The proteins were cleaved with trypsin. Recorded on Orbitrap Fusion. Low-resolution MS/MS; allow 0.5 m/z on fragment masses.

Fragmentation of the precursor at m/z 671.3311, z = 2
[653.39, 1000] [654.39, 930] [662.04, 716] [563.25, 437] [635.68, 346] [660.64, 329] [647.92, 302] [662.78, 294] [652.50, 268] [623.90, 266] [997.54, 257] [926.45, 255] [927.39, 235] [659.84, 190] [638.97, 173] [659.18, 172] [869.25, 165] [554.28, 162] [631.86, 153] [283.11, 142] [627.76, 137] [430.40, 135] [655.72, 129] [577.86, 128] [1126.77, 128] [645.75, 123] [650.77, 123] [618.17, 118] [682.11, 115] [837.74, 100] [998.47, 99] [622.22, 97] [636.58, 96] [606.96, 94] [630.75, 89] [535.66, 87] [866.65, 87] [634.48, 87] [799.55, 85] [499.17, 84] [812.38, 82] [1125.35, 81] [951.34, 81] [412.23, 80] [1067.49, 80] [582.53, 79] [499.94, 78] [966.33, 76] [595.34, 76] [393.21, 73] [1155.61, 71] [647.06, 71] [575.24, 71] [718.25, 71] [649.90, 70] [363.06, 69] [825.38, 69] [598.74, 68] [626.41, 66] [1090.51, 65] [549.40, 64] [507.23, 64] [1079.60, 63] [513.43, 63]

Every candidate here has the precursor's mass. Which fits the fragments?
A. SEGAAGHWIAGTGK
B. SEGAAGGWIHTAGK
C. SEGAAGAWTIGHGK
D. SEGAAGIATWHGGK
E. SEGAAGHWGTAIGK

Option B. Matched b and y ions stand at 8 for A, 13 for B, 8 for C, 8 for D and 9 for E.

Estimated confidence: near certain, 99%
Matched peaks: 513.43 is y5, 626.41 is y6, 812.38 is y7, 869.25 is y8, 926.45 is y9, 997.54 is y10, 499.17 is y10(2+), 1125.35 is y12, 563.25 is y12(2+), 627.76 is y13(2+), 966.33 is b10, 1067.49 is b11, 662.04 is p-H2O(2+), 998.47 is y10 13C